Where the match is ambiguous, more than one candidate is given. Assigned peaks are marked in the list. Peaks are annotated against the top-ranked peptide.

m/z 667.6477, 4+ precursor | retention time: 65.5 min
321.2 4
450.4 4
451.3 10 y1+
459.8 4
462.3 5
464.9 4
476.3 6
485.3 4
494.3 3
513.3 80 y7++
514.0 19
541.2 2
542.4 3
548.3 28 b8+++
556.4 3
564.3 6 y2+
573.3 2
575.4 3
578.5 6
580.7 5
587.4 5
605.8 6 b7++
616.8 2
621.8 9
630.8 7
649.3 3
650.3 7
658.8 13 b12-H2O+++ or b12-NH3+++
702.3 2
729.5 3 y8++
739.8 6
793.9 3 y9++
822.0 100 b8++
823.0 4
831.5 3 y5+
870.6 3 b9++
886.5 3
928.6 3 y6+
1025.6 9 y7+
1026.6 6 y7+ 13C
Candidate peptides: {"(+304.21)-HLESFYEK(+304.21)PPPGLIK(+304.21)": "99%"}
Modifications: a TMTpro tag on the N-terminus, a TMTpro tag on K8 and a TMTpro tag on K15 | Chemical formula: C108[13C]21H202N22[15N]6O31 | Calculated monoisotopic mass: 2666.5617 Da | Precursor error: -0.0 ppm | Backbone bonds with an ion: 7 of 14 | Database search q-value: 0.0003 | Source protein: Retinitis pigmentosa 9 protein (RP9, Q8TA86)

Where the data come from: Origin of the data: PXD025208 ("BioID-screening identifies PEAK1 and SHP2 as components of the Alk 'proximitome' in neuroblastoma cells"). The biological source of the sample is Homo sapiens. Sample details: strain: neuroblastoma cell line expressing inducible ALK-BirA*; material: cells; extract: streptavidin pull-down of biotinylated proteins. Protein cleavage by trypsin. Acquired on Orbitrap Fusion Lumos with CID. MS2 resolution: low (0.5 m/z tolerance).